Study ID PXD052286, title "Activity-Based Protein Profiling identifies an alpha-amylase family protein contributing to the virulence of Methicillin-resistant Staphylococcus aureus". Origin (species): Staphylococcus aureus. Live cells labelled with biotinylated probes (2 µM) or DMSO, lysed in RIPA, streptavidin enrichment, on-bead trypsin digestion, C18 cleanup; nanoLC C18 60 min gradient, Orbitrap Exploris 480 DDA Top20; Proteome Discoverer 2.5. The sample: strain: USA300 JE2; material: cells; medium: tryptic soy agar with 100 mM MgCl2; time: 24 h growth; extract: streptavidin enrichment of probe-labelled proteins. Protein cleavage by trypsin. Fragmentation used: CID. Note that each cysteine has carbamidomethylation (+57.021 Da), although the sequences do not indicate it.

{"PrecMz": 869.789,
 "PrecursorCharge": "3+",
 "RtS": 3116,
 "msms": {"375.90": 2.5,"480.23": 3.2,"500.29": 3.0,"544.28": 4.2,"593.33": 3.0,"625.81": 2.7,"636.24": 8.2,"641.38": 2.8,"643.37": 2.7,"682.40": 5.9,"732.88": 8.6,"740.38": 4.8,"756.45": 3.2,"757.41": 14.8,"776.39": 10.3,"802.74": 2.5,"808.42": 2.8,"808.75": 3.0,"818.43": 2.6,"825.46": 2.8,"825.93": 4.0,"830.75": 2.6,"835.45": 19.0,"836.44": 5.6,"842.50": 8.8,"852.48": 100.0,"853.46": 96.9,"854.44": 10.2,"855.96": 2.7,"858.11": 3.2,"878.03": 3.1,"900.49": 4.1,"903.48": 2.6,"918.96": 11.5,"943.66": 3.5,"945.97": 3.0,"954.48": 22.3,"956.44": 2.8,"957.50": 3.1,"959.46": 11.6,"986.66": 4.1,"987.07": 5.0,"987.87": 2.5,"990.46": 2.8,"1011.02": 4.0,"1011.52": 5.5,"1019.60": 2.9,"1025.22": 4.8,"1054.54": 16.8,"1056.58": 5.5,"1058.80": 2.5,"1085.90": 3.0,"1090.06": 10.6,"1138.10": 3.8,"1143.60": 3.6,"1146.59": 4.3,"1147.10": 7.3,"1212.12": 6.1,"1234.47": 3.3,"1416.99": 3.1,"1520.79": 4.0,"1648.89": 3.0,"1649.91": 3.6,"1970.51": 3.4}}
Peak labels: y8++ at 480.23, b5 at 500.29, y9++ at 544.28, y10++ at 625.81, y5 at 636.24, b7-H2O at 682.40, y12++ at 732.88, y13++ at 776.39, y14++ at 825.93, y15++ at 854.44, b9 at 900.49, y16++ at 918.96, y17-NH3++ at 945.97, y17++ at 954.48, b10 at 957.50, y8 at 959.46, y18++ at 1011.02, y18++ iso1 at 1011.52, y19++ at 1054.54, b11 at 1056.58, y20++ at 1090.06, b12 at 1143.60, y21++ at 1146.59, y21++ iso1 at 1147.10, y22++ at 1212.12, b15 at 1520.79, b16 at 1648.89, b16 iso1 at 1649.91
Peptide candidates:
#1 AIMLASLAEGVSTIYKPLLGEDCR 99%
Molecular formula: C114H191N29O36S2
Calculated mass: 2606.3448 Da
Bond coverage: 15 of 23
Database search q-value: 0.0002
Measured neutral mass: 2606.345 Da
Order not fixed by the main ion series: A1-I2, T13-I14, P17-L19, G20-R24